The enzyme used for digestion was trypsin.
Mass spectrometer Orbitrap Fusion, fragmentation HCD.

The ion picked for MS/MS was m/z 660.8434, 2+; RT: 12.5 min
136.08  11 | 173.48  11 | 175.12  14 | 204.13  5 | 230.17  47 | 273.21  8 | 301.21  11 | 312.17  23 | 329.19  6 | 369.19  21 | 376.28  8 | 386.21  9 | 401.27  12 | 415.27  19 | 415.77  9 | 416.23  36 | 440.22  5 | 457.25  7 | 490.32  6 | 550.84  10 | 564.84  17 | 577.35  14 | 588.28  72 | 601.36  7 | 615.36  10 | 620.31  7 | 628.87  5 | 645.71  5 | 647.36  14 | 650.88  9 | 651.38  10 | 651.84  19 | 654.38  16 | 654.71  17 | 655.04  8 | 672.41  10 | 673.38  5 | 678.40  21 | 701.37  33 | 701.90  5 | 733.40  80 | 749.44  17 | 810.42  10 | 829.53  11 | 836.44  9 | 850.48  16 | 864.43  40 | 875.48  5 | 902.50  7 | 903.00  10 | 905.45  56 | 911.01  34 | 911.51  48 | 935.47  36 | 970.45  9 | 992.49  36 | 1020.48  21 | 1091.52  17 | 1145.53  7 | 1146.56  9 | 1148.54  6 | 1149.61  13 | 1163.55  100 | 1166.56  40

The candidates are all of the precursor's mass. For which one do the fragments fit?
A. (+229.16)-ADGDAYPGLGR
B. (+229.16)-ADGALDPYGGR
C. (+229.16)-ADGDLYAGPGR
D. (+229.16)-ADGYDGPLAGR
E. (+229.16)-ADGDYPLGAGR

C
b and y ions that find a matching peak: 8 for A, 6 for B, 16 for C, 6 for D and 8 for E.

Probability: 99%
Labelled peaks:
Y immonium: 136.08
y1: 175.12
whole tag: 230.17
a1: 273.21
b1: 301.21
y3-NH3: 312.17
y3: 329.19
y4-NH3: 369.19
y4: 386.21
b2: 416.23
y5-NH3: 440.22
y5: 457.25
b4: 588.28
y6: 620.31
p-H2O++: 651.84
a5: 673.38
b5: 701.37
y7: 733.40
a6: 836.44
b6: 864.43
y9: 905.45
b7: 935.47
b8: 992.49
y10: 1020.48
b10: 1146.56